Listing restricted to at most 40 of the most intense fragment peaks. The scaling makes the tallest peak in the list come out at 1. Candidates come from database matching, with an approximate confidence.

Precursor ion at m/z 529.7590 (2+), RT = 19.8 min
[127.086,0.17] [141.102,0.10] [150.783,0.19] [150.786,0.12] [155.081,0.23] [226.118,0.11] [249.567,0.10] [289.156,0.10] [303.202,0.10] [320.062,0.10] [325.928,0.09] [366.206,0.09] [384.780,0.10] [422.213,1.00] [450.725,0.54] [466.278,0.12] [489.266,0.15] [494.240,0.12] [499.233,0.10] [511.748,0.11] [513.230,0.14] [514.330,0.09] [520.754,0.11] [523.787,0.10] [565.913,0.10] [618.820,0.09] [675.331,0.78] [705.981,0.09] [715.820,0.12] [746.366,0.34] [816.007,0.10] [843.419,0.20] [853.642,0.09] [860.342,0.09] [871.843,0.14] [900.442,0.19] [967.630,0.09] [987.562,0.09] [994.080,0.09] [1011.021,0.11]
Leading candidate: ASGPAGEDAGVK
Match confidence: secure
Calculated monoisotopic mass: 1057.5040 Da; Explained intensity: 58%; Bond coverage: 7 of 11; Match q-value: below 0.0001; Organism: Chlamydomonas reinhardtii; Precursor neutral mass: 1057.503 Da; Order not fixed by the main ion series: G6-E7, D8-A9, G10-K12
Fragment assignments: 127.086 = GP-CO internal, 155.081 = GP internal, 226.118 = GPA internal, 303.202 = y3, 422.213 = y9++, 450.725 = y10++, 489.266 = y5, 494.240 = y11++, 520.754 = precursor-H2O++, 675.331 = y7, 746.366 = y8, 843.419 = y9, 900.442 = y10

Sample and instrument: The sample is from Chlamydomonas reinhardtii. Protease used: trypsin. Run on Orbitrap Fusion.